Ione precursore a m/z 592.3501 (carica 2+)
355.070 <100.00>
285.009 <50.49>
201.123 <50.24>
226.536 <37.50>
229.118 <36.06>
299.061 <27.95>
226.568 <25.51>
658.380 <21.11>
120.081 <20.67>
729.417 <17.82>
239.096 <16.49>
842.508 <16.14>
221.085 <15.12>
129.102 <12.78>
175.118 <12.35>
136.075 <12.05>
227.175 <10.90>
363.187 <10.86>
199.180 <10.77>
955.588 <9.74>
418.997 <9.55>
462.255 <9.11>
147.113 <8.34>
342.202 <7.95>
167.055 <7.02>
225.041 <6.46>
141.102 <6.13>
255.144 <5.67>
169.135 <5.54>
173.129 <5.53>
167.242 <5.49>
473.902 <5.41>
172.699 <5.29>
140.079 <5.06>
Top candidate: DILLAPVVSEK - 35%; or DILIAPVVSEK - 30%; or DIIIAPVVSEK - 30%
The I/L forms fit the peaks equally well.
Fragment matches (first sequence): 147.11 y1 | 363.19 y3 | 462.26 y4 | 658.38 y6 | 729.42 y7 | 842.51 y8 | 955.59 y9 | 229.12 b2 | 342.20 b3 | 129.10 y1-H2O | 201.12 a2

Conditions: Experimental condition: material: tomb wall material. Proteins were proteolysed with trypsin. Tandem mass spectra were obtained on Orbitrap Exploris 480 by means of HCD fragmentation.